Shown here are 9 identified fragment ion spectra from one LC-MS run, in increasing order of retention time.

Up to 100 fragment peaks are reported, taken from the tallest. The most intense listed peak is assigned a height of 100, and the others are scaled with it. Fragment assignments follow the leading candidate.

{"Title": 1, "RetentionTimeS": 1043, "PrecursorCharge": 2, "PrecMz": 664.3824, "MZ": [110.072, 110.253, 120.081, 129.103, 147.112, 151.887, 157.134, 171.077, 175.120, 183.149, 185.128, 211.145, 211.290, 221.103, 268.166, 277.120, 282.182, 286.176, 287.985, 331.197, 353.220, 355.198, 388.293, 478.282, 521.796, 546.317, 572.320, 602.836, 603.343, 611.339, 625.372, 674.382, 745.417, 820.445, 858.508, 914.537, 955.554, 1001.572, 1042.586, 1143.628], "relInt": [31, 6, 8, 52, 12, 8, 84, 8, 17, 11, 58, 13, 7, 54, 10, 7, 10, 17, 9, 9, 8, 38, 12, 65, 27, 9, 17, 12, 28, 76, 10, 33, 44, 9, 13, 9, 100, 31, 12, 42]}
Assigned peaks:
ion	m/z
y1-H2O	129.103
y1	147.112
a2	157.134
int(PL-CO)	183.149
b2	185.128
int(PL)	211.145
b3-H2O	268.166
int(PLA)	282.182
b3	286.176
y3	331.197
int(PLAA)	353.220
b4-H2O	355.198
y10 2+	478.282
y11 2+	521.796
y12 2+	572.320
y6	603.343
y7	674.382
y8	745.417
y9	858.508
y10	955.554
y11	1042.586
y12	1143.628
Suggested sequence: AITSPLAAGSKPSK - 0.99
PTMs: none
Species: Homo sapiens

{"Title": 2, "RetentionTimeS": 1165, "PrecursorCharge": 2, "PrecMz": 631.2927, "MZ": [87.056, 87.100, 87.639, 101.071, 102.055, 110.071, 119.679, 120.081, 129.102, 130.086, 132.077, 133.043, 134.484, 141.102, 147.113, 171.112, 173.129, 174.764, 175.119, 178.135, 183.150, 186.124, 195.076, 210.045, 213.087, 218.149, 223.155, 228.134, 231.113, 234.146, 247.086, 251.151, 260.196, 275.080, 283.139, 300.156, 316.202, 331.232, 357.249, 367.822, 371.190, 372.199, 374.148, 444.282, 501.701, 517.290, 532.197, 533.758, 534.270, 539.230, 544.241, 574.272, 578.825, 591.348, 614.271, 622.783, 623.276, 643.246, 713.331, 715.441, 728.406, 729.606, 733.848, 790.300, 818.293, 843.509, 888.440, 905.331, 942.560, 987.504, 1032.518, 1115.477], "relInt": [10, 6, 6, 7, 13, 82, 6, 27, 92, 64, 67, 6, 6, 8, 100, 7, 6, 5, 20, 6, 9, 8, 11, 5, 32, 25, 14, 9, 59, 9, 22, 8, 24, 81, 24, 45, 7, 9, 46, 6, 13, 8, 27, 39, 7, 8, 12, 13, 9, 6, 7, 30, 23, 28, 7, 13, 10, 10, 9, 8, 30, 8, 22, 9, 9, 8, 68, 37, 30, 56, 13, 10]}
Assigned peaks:
ion	m/z
a1	87.056
Imm-H	110.071
Imm-F	120.081
y1-H2O	129.102
y1-NH3	130.086
Imm-C(cam)	133.043
y1	147.113
a2	247.086
y2	260.196
b2	275.080
y3	357.249
b3	374.148
y4	444.282
b8 2+	501.701
int(C[Carbamidomethyl]HFS)	532.197
y9 2+	574.272
y5	591.348
p-NH3 2+	622.783
y6	728.406
y7	888.440
b7	905.331
y8	987.504
b9	1115.477
Suggested sequence: NC[Carbamidomethyl]VC[Carbamidomethyl]HFSPLK - 0.99
PTMs: carbamidomethylation on C2 and carbamidomethylation on C4
Species: Homo sapiens

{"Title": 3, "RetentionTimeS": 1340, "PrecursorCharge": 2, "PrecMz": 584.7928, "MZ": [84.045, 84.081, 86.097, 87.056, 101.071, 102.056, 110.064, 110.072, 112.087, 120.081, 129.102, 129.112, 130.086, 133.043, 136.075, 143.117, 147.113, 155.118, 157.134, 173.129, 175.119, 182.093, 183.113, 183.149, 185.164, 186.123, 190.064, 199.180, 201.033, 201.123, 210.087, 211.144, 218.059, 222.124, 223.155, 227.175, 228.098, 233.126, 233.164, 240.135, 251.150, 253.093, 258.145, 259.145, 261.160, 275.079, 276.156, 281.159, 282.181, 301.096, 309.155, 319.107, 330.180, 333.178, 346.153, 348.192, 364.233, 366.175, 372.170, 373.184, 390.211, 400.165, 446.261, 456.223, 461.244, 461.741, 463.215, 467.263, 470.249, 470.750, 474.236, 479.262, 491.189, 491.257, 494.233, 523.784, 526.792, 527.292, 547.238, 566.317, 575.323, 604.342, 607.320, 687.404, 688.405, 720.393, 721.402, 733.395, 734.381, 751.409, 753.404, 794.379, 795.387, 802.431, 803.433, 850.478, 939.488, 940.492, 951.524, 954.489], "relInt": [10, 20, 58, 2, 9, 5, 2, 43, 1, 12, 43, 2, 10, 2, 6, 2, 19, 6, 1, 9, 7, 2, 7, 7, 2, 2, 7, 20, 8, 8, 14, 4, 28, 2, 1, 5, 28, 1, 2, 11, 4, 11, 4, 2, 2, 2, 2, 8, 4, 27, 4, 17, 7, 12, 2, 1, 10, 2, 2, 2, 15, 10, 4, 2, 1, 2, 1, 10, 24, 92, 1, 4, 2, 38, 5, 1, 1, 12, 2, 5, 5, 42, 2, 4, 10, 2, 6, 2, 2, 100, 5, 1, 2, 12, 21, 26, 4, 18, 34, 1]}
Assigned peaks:
ion	m/z
Imm-L/I	86.097
Imm-R-NH3	112.087
Imm-F	120.081
Imm-R	129.112
Imm-C(cam)	133.043
int(TV-CO)	173.129
y1	175.119
int(TV-H2O)	183.113
a2	190.064
int(TV)	201.123
b2	218.059
int(FI-CO)	233.164
int(FI)	261.160
b3-H2O	301.096
b3	319.107
int(TVF-H2O)	330.180
int(TVF)	348.192
y4-NH3	373.184
y4	390.211
b4-H2O	400.165
y9-H2O 2+	467.263
y5	491.257
b5-H2O	547.238
y6	604.342
y7-H2O	733.395
y7-NH3	734.381
y7	751.409
y8	850.478
y9	951.524
Suggested sequence: GC[Carbamidomethyl]TVFITGASR - 0.99
PTMs: carbamidomethylation on C2
Species: Homo sapiens

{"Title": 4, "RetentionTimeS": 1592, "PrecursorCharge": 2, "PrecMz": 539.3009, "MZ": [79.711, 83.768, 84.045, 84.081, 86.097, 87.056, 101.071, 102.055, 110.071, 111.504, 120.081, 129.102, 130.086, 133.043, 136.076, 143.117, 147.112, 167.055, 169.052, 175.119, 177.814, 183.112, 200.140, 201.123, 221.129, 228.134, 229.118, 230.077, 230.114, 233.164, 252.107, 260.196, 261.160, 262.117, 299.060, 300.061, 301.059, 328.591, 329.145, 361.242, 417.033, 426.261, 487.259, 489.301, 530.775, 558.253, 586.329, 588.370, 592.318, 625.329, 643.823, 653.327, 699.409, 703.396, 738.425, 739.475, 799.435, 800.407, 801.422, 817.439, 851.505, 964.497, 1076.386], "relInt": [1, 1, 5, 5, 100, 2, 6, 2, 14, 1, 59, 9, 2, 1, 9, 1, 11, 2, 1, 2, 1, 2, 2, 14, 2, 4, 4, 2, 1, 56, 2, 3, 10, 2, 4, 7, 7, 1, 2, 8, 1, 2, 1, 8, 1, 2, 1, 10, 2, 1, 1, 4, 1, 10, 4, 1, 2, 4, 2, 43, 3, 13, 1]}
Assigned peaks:
ion	m/z
Imm-Q-NH3	84.045
Imm-K-NH3	84.081
Imm-L/I	86.097
Imm-N	87.056
Imm-Q	101.071
Imm-F	120.081
y1-H2O	129.102
y1-NH3	130.086
y1	147.112
int(VQ-CO)	200.140
int(VQ)	228.134
int(ND)	230.077
int(QT)	230.114
a2	233.164
y2	260.196
b2	261.160
int(FN)	262.117
int(NDV)	329.145
y3	361.242
y4	489.301
y5	588.370
y6	703.396
y7-H2O	799.435
y7	817.439
Suggested sequence: LFNDVQTLK - 0.99
PTMs: none
Species: Homo sapiens

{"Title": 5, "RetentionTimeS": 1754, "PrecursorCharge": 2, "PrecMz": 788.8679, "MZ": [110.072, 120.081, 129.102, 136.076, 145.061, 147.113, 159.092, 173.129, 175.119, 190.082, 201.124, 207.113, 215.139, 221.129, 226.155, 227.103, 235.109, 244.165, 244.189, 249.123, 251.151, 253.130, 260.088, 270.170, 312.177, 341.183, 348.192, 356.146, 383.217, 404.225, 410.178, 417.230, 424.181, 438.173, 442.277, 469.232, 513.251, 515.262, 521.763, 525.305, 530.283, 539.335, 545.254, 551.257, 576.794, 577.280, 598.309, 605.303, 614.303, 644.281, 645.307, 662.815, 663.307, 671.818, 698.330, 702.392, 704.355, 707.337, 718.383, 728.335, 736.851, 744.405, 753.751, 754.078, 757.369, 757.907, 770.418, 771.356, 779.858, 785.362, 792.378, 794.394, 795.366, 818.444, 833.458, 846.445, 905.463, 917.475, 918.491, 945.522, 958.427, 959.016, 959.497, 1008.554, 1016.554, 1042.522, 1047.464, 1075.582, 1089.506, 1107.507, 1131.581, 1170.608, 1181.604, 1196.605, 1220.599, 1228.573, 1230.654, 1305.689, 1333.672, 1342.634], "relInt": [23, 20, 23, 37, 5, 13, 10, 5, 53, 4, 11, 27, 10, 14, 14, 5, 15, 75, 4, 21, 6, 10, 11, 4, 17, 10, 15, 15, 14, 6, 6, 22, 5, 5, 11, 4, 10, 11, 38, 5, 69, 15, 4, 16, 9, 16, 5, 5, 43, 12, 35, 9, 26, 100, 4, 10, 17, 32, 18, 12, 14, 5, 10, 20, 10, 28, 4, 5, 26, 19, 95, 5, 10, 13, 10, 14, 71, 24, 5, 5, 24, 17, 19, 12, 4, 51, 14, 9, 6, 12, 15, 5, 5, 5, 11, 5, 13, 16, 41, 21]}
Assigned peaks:
ion	m/z
Imm-H	110.072
Imm-F	120.081
Imm-Y	136.076
y1	175.119
a2	207.113
b2	235.109
int(HL)	251.151
y2	312.177
y3	383.217
int(N[Deamidated]GQH)	438.173
y4-NH3	513.251
y8 2+	521.763
y4	530.283
y9-H2O 2+	576.794
y9-NH3 2+	577.280
y10-H2O 2+	605.303
y10 2+	614.303
y5	645.307
y11-H2O 2+	662.815
y11-NH3 2+	663.307
y11 2+	671.818
y12-H2O 2+	698.330
y12 2+	707.337
p-H2O 2+	779.858
b7	785.362
y6	792.378
y7	905.463
y8	1042.522
b9	1047.464
y11	1342.634
Suggested sequence: YAN[Deamidated]GQHLFDFAHR - 0.98
PTMs: deamidation on N3
Species: Homo sapiens
Likely interfering peptide: TFVVDVAQGTQVTGR (2+), giving b2 249.123, b3 348.192, y7 718.383, y8 846.445, b9 917.475, y10 1016.554, y11 1131.581

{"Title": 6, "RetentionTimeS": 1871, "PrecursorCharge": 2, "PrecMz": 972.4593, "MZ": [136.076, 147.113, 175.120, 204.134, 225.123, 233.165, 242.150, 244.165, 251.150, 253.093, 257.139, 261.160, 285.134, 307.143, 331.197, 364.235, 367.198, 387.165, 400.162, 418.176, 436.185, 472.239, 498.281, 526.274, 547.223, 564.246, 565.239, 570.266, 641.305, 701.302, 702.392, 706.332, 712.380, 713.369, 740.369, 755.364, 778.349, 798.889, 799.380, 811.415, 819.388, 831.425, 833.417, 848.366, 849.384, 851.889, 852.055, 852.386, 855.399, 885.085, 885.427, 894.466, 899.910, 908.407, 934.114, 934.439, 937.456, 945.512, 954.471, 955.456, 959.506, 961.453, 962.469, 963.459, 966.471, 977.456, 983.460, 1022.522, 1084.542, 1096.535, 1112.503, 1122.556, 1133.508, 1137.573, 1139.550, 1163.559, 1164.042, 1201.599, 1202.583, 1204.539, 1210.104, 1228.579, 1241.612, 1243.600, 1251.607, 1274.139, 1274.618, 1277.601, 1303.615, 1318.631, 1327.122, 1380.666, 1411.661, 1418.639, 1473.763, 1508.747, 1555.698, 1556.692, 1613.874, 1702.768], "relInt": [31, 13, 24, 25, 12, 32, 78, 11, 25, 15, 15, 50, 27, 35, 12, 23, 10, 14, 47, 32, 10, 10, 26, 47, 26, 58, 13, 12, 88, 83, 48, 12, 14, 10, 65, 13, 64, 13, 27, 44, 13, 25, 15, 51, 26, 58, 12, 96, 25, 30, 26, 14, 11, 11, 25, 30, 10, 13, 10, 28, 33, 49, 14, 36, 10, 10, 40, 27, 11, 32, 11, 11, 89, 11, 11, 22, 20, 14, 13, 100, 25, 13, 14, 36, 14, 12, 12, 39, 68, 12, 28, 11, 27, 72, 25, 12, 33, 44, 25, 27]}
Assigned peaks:
ion	m/z
y1	147.113
b2-NH3	225.123
int(IF-CO)	233.165
b2	242.150
int(HD)	253.093
int(FH-CO)	257.139
int(IF)	261.160
int(FH)	285.134
y2	307.143
int(FHD)	400.162
y3-H2O	418.176
y3	436.185
a4	498.281
b4	526.274
y4-NH3	547.223
y4	564.246
b5	641.305
y5	701.302
a6	712.380
b6	740.369
y13 2+	778.349
b7	811.415
b14 2+	819.388
y6	848.366
y14 2+	851.889
y14 2+ isotope	852.386
a9	955.456
y7	961.453
p-H2O 2+	963.459
b9	983.460
b10	1096.535
y9	1133.508
y10	1204.539
b11	1243.600
y11	1303.615
b12	1380.666
y12	1418.639
b13	1508.747
y13	1555.698
y13 isotope	1556.692
y14	1702.768
Suggested sequence: LQFHDVAGDIFHQQ[Deamidated]C[Carbamidomethyl]K - 0.95
PTMs: deamidation on Q14 and carbamidomethylation on C15
Species: Homo sapiens

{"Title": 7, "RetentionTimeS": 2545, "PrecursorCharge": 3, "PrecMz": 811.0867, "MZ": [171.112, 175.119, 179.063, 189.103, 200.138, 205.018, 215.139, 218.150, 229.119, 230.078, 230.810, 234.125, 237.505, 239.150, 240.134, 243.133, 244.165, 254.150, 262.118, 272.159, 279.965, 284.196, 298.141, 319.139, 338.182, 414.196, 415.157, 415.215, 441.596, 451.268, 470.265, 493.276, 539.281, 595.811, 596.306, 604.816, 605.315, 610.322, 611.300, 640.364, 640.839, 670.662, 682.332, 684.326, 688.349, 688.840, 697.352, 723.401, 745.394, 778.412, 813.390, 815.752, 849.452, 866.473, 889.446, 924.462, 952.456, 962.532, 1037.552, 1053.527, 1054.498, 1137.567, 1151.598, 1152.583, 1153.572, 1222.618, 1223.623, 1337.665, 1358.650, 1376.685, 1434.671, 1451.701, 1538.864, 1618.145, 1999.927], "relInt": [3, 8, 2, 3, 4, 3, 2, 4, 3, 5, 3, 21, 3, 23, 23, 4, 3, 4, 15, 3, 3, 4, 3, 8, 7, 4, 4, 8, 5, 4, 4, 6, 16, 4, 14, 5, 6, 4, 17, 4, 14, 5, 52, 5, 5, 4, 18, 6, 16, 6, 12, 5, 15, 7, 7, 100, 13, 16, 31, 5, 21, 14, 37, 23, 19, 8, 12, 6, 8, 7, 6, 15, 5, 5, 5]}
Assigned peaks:
ion	m/z
int(GL)	171.112
y1	175.119
int(LE-CO)	215.139
int(LD)	229.119
int(ND)	230.078
b2-H2O	239.150
b2-NH3	240.134
int(LE)	243.133
int(PGV)	254.150
y2	338.182
int(DAIN)	414.196
int(NDAN)	415.157
y3	451.268
int(NLLE)	470.265
b5-NH3	493.276
int(PGVGLD)	539.281
b12-H2O 2+	595.811
b12-NH3 2+	596.306
b12 2+	604.816
b12 2+ isotope	605.315
y4	611.300
y5	682.332
b14-H2O 2+	688.349
b14-NH3 2+	688.840
b14 2+	697.352
b15-NH3 2+	745.394
b8-NH3	778.412
b9-NH3	849.452
b9	866.473
y7	924.462
y17-NH3 2+	952.456
b10-NH3	962.532
y8	1037.552
y9	1151.598
y10	1222.618
y10 isotope	1223.623
y11	1337.665
b14-NH3	1376.685
y12-NH3	1434.671
y12	1451.701
Suggested sequence: QKPGVGLDAINDANLLEAC[Carbamidomethyl]IYR at M+1 - 0.90
PTMs: carbamidomethylation on C19
Species: Homo sapiens

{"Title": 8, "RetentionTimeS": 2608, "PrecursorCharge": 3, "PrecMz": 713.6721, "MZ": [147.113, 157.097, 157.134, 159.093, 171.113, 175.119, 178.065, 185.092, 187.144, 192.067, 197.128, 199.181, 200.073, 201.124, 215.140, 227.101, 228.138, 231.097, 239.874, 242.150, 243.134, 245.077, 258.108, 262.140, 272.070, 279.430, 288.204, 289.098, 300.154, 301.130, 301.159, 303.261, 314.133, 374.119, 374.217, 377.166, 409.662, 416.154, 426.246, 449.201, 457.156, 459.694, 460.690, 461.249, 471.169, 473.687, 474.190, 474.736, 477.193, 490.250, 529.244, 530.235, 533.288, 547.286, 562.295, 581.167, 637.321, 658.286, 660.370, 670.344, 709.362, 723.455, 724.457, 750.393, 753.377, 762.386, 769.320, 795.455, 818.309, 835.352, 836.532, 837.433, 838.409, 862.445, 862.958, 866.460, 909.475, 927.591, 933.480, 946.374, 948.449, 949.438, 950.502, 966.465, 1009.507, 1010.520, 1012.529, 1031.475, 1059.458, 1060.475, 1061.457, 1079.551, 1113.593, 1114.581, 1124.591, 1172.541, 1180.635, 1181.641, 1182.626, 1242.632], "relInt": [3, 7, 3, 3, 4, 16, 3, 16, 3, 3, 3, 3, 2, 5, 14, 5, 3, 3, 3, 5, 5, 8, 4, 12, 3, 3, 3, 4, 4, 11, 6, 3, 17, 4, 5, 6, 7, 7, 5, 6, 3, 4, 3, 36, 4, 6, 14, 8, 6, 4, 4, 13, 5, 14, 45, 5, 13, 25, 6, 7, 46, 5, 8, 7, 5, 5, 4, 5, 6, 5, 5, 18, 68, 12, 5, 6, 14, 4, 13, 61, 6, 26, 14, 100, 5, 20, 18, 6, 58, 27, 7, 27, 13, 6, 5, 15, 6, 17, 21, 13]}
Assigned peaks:
ion	m/z
y1	175.119
int(LE-CO)	215.140
int(QL)	242.150
int(LE)	243.134
int(QE)	258.108
int(C[Carbamidomethyl]Q)	289.098
b2	301.130
y3	374.217
b6 2+	409.662
b3	416.154
y4	461.249
b7 2+	473.687
b7 2+ isotope	474.190
y8-H2O 2+	474.736
b4	529.244
b8 2+	530.235
y5	562.295
b5	658.286
y6	709.362
b6	818.309
y7	838.409
b7	946.374
y8-H2O	948.449
y8-NH3	949.438
y8	966.465
b8	1059.458
y9	1079.551
b9	1172.541
Suggested sequence: YHDLEC[Carbamidomethyl]QLIQEFTSAQR at M+1 - 0.90
PTMs: carbamidomethylation on C6
Species: Homo sapiens

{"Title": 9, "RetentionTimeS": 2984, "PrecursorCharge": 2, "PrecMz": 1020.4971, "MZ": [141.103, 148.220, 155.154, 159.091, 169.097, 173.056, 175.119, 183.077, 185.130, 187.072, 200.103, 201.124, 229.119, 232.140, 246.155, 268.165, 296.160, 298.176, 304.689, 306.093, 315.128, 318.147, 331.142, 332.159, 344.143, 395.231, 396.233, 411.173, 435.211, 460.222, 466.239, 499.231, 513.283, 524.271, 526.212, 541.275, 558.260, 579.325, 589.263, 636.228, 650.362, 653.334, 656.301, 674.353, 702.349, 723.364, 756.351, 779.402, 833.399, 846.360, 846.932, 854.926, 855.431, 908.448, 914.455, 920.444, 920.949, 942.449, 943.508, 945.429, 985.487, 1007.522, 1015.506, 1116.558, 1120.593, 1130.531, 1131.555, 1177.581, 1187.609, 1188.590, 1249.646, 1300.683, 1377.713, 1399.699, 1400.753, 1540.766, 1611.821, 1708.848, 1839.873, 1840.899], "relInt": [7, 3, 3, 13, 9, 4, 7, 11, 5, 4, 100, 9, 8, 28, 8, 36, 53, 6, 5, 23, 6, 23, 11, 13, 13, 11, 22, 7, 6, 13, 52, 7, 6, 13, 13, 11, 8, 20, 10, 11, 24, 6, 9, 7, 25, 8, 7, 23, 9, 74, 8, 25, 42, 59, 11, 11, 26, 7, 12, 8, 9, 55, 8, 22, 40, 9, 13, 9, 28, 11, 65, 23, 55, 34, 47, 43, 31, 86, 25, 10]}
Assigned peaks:
ion	m/z
int(PA-CO)	141.103
int(PA)	169.097
y1	175.119
b2-NH3	183.077
int(AI)	185.130
b2	200.103
int(VE-CO)	201.124
int(VE)	229.119
y2	232.140
b3	331.142
int(PAY)	332.159
b4-NH3	411.173
int(PAYQ)	460.222
y4	466.239
b5	499.231
y5	579.325
int(PAYQE)	589.263
y6	650.362
int(PAYQEL)	702.349
y7	779.402
y15 2+	854.926
y15 2+ isotope	855.431
y8	908.448
y16 2+	920.444
y16 2+ isotope	920.949
y9	1007.522
y10	1120.593
b10	1131.555
y11	1249.646
y12	1377.713
y13	1540.766
y14	1611.821
y15	1708.848
y16	1839.873
Suggested sequence: AQMPAYQELVEEAIAYGR at M+1 - 0.90
PTMs: none
Species: Homo sapiens

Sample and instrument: The sample material stems from Homo sapiens. Sample details: run type: fraction series; strain: MHCC97H; material: cells; health: hepatocellular carcinoma; method: Q Exactive, data-dependent LC-MS/MS; fraction: fraction 8. MS2 fragmentation method: HCD.